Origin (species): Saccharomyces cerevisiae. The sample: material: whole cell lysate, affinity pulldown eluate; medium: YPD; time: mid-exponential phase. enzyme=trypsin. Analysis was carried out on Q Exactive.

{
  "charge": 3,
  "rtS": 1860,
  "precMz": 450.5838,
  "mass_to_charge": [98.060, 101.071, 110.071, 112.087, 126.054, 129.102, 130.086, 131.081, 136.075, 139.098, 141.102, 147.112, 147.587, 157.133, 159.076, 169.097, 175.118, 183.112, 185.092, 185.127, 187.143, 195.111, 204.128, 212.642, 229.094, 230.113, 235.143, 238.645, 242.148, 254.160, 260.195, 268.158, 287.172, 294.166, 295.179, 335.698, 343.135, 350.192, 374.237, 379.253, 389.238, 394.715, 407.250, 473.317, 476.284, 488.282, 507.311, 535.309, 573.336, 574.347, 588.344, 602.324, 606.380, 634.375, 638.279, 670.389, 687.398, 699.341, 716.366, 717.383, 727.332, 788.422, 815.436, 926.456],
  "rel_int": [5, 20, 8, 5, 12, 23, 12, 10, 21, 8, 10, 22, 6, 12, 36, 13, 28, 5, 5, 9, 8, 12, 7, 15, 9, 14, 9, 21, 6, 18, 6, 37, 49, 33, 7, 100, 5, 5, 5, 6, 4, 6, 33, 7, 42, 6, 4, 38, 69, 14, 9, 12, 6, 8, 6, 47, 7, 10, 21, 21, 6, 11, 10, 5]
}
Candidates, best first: {"RHLQVNNNNLK": "99%"}
Monoisotopic mass: 1348.7324 Da | Error: -2.1 ppm | Bonds covered: 9 of 10 | Source protein: Uncharacterized protein YHR097C (YHR097C, P38809) | Protein positions: 299-309 | Protein's organism: Saccharomyces cerevisiae
Peak identities:
- y1 +K, 147.112
- y2 +L, 260.195
- y3 +N, 374.237
- y4 +N, 488.282
- y5 +N, 602.324
- y6 +N, 716.366
- y7 +V, 815.436
- b2 +RH, 294.166
- b2 2+, 147.587
- b3 +L, 407.250
- b3 2+, 204.128
- b4 +Q, 535.309
- b4 2+, 268.158
- b5 +V, 634.375
- y1-H2O, 129.102
- y1-NH3, 130.086
- y6-NH3, 699.341
- b3-H2O, 389.238
- a3, 379.253
- a4, 507.311
- a5, 606.380
- int(NNN), 343.135
- imm(Q), 101.071
- imm(H), 110.071
- imm(R-NH3), 112.087